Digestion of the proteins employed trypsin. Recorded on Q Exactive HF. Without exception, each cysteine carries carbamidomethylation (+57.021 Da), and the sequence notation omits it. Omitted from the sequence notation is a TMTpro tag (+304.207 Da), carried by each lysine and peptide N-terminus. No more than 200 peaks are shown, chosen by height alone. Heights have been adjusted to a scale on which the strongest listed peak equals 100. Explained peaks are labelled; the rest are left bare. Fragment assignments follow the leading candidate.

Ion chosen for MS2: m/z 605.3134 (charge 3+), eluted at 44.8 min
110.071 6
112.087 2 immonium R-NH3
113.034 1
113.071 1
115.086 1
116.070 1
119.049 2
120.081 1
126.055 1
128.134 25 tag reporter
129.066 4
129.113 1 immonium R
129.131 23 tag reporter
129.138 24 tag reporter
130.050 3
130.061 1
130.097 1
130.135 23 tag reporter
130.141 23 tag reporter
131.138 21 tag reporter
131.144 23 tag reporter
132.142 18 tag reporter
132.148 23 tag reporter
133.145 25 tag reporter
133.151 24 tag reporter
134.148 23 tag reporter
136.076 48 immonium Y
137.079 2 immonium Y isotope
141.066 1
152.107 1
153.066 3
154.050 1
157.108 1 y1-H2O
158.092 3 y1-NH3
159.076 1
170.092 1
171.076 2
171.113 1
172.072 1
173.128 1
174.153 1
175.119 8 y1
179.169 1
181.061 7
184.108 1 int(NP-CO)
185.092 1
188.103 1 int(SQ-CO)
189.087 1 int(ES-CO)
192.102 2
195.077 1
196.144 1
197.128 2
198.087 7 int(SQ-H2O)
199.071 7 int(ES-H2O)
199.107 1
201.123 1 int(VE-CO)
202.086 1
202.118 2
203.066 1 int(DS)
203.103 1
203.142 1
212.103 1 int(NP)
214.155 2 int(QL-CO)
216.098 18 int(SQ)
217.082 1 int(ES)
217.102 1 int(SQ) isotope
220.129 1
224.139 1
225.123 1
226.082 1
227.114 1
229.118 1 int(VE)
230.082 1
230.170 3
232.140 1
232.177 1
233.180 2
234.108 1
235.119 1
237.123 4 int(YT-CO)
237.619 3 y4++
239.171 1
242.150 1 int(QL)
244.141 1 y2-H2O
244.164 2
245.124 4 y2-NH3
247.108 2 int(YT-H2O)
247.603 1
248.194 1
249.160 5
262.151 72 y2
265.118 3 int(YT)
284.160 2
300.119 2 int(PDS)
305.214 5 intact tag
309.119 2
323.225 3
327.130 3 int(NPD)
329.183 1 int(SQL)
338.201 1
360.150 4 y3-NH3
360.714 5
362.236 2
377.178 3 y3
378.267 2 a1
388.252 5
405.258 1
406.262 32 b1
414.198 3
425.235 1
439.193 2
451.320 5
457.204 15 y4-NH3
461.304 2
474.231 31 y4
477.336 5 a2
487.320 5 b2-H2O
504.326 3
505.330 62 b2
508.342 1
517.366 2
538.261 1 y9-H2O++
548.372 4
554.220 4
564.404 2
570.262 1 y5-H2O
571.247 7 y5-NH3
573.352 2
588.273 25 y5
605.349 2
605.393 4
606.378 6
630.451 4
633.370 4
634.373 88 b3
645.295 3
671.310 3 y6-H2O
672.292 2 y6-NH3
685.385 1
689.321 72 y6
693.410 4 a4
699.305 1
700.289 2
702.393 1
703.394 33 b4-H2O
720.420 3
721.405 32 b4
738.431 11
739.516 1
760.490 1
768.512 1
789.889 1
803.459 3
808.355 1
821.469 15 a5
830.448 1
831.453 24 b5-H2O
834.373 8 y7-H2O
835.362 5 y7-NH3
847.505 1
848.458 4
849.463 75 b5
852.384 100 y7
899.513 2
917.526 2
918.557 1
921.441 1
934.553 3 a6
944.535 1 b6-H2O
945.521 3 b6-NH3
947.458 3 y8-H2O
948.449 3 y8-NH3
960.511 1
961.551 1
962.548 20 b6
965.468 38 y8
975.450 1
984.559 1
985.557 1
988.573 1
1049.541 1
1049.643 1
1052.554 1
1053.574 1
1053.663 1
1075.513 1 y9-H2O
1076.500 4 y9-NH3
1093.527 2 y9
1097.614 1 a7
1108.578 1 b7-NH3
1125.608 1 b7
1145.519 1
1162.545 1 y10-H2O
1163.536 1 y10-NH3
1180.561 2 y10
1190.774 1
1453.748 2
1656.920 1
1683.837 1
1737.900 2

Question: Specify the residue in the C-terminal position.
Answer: R = arginine.

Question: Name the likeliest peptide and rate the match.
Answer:
- TVESQLYTNPDSR (prob. 99%)

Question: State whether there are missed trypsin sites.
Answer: Missed cleavages: none.

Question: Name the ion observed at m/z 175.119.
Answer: m/z 175.119 is y1: the last residue (R), charge 1+.